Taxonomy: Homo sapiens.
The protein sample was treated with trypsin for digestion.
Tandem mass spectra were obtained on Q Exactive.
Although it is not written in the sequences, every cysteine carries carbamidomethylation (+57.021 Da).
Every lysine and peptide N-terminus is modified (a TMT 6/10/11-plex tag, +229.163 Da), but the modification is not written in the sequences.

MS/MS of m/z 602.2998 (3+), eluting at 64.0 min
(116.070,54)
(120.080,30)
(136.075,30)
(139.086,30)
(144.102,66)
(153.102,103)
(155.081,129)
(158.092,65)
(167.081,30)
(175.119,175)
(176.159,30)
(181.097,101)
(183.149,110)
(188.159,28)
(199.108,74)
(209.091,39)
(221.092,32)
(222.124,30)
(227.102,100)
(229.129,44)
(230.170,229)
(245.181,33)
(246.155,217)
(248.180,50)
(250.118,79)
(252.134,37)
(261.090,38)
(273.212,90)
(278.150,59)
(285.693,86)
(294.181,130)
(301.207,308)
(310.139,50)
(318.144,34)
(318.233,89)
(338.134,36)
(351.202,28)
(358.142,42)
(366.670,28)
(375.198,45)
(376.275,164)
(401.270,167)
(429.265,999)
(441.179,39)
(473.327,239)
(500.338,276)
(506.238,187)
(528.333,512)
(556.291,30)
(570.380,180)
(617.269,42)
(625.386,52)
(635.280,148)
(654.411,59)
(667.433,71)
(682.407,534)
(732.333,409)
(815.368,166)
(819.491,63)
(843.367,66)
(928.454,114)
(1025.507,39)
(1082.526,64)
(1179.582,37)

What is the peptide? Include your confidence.
AQVPGPLT[Phospho]PEMEAR
Chance of being right: 0.99

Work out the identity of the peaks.
internal PG at 155.081, y1-17 at 158.092, y1 at 175.119, internal PE-28 at 199.108, internal PE-18 at 209.091, internal PE at 227.102, y2-17 at 229.129, cleaved tag at 230.170, y2 at 246.155, internal PGP at 252.134, internal EM at 261.090, a1 at 273.212, b1 at 301.207, y5^2 at 318.144, internal VPGP at 351.202, internal PEM at 358.142, y6^2 at 366.670, y3 at 375.198, a2 at 401.270, b2 at 429.265, a3 at 500.338, y4 at 506.238, b3 at 528.333, y5-18 at 617.269, b4 at 625.386, y5 at 635.280, a5 at 654.411, b5 at 682.407, y6 at 732.333, y7-98 at 815.368, y8-98 at 928.454, y9-98 at 1025.507, y10-98 at 1082.526, y11-98 at 1179.582

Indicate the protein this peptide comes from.
tRNA endonuclease ANKZF1 (ANKZF1, Q9H8Y5), residues 600 to 613.

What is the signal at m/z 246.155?
Ion y2 is the peak at m/z 246.155: the last 2 residues (AR), charge 1+.

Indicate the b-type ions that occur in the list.
b1, b2, b3, b4 and b5.